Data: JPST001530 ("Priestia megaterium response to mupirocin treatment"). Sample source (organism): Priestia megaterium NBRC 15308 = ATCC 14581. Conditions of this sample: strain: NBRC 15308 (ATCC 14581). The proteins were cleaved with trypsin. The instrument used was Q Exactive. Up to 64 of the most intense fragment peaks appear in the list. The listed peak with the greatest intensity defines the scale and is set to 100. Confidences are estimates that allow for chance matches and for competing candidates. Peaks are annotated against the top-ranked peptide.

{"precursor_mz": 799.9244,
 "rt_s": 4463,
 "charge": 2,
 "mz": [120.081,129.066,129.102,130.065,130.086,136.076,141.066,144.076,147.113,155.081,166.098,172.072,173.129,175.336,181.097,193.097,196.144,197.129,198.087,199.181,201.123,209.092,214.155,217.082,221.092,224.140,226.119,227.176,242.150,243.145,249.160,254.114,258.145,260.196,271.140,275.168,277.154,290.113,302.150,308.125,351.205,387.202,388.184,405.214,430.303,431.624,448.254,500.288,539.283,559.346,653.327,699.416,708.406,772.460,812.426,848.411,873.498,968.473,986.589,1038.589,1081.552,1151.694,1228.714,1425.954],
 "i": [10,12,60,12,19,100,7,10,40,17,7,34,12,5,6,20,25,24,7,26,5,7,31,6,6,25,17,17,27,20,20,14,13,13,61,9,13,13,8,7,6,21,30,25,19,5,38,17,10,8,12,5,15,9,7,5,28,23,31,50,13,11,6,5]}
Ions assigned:
ion	m/z
y1	147.113
y2	275.168
y4	539.283
y5	653.327
y8	968.473
y9	1081.552
b2	242.150
b3	405.214
y1-H2O	129.102
y1-NH3	130.086
y2-NH3	258.145
b2-H2O	224.140
b3-H2O	387.202
b3-NH3	388.184
b4-H2O	500.288
a2	214.155
immonium Y	136.076
Hits:
1) QLYLISEVNTYQK | 99%
Modified residues: none
Calculated monoisotopic mass: 1597.8352 Da
Error: -0.6 ppm
Explained intensity: 40%
Bond coverage: 8 of 12
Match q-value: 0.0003
From protein: Uncharacterized protein (BG04_3483, A0A0B6A869)
Residues: 57-69
Observed mass: 1597.834 Da